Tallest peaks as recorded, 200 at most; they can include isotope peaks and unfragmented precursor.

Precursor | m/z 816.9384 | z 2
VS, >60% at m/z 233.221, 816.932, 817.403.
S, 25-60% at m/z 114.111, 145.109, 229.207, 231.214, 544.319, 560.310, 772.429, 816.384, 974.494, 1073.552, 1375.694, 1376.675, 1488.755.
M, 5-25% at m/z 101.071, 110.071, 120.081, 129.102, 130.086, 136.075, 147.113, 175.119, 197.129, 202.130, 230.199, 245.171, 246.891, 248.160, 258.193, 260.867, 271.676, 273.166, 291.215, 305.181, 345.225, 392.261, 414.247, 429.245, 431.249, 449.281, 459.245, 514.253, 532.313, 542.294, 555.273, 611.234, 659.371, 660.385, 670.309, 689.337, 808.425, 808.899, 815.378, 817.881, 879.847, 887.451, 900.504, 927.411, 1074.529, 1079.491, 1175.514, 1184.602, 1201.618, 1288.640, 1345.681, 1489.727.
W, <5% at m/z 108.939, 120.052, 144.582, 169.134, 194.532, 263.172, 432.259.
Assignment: [iTRAQ4plex]-ISSQVSDLDQQLR (0.99)
Modified residues: an iTRAQ 4-plex tag on the N-terminus; Calculated monoisotopic mass: 1631.8600 Da; Precursor mass error: +1.3 ppm; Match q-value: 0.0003; Observed mass: 1631.862 Da
Ions assigned: 101.071 -> imm(Q) | 114.111 -> reporter ion | 145.109 -> intact tag | 175.119 -> y1 | 230.199 -> a1 | 258.193 -> b1 | 345.225 -> b2 | 414.247 -> b3-H2O | 432.259 -> b3 | 542.294 -> b4-H2O | 544.319 -> y4 | 560.310 -> b4 | 659.371 -> b5 | 772.429 -> y6 | 808.425 -> precursor-NH3++ | 816.932 -> precursor++ | 887.451 -> y7 | 974.494 -> y8 | 1073.552 -> y9 | 1184.602 -> y10-NH3 | 1201.618 -> y10 | 1288.640 -> y11 | 1345.681 -> b11 | 1375.694 -> y12

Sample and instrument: Species listed for the study: Triticum aestivum and Triticum turgidum subsp. durum. Sample details: material: wholemeal flour (grain); extract: total extractable protein (50% 1-propanol, Tris-HCl, DTT), tryptic peptides; itraq mix: control cultivar (114, 116) and ATI-silenced line (115, 117). Proteins were cut into peptides with trypsin. Instrument of acquisition: Q Exactive HF.